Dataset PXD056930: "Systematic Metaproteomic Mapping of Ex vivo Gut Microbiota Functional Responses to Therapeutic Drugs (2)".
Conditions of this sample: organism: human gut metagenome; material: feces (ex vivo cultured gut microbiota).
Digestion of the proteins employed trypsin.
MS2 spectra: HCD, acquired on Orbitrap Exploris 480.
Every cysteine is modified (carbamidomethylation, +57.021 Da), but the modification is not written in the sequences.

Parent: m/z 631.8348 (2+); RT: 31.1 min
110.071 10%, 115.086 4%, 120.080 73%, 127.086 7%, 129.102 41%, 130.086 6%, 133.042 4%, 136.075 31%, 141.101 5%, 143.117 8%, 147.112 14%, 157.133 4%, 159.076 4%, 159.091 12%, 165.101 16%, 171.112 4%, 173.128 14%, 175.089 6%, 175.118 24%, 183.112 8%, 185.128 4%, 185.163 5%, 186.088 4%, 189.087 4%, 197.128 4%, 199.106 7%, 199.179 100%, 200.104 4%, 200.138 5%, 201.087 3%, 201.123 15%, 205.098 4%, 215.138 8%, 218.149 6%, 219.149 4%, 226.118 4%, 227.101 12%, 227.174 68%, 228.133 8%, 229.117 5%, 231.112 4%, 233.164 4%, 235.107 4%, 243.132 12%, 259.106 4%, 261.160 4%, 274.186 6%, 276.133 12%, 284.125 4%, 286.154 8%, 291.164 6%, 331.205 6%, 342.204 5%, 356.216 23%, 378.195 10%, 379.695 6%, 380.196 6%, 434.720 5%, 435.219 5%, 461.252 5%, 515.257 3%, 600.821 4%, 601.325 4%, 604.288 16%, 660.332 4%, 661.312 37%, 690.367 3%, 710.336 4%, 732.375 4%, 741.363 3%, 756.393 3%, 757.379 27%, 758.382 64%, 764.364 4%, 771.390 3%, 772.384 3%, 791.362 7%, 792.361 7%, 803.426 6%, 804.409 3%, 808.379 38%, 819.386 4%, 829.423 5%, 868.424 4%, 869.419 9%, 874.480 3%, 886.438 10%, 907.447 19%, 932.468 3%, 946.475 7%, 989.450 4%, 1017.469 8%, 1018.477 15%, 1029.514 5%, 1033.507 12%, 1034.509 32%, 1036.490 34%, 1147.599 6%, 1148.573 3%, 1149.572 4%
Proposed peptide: IIEVFGPESSGK [near certain]
Error: -0.3 ppm | Explained intensity: 50% | Stretches of unproven order: P7-E8, S10-G11
Marked peaks: 199.18 = a2; 120.08 = imm F; 227.17 = b2; 129.10 = y1-H2O; 808.38 = y8; 661.31 = y7; 1036.49 = y10; 356.22 = b3; 907.45 = y9; 604.29 = y6; 1018.48 = y10-H2O; 201.12 = int. EV-CO; 147.11 = y1; 227.10 = int. PE; 243.13 = int. IE; 378.20 = y4; 215.14 = int. IE-CO; 199.11 = int. PE-CO; 130.09 = y1-NH3; 291.16 = y3; 229.12 = int. EV; 1149.57 = y11; 205.10 = int. FG; 284.13 = int. GPE